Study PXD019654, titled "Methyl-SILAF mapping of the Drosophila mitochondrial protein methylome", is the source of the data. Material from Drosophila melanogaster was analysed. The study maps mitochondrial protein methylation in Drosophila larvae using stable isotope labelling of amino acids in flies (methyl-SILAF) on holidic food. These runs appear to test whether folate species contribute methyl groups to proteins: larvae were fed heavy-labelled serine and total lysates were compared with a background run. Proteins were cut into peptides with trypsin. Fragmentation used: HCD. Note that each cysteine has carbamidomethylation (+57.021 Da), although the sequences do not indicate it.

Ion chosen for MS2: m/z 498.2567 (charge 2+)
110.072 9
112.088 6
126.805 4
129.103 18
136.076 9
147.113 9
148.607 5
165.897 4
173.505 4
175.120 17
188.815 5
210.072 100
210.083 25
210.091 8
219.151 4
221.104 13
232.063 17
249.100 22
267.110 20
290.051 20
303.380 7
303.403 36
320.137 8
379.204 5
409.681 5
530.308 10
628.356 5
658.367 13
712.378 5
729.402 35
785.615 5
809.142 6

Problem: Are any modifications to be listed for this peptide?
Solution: No reportable modification.

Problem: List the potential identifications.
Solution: EHAQQLNR, probability 98%

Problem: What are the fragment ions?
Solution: {"y1": 175.12, "y4": 530.31, "y5": 658.37, "y6": 729.40, "b2": 267.11, "y6-17": 712.38, "b2-18": 249.10, "b3-18": 320.14, "Imm-H": 110.07, "Imm-R-17": 112.09}

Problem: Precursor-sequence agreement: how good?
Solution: The theoretical m/z is 498.2545, which gives an error of +4.4 ppm.

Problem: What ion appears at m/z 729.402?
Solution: Peak m/z 729.402 -> y6: the last 6 residues (AQQLNR), charge 1+.

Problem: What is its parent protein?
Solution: Peroxisomal membrane protein PEX14 (Pex14, Q9VPB8), residues 189 to 196.

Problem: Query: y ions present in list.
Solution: y1, y4, y5 and y6.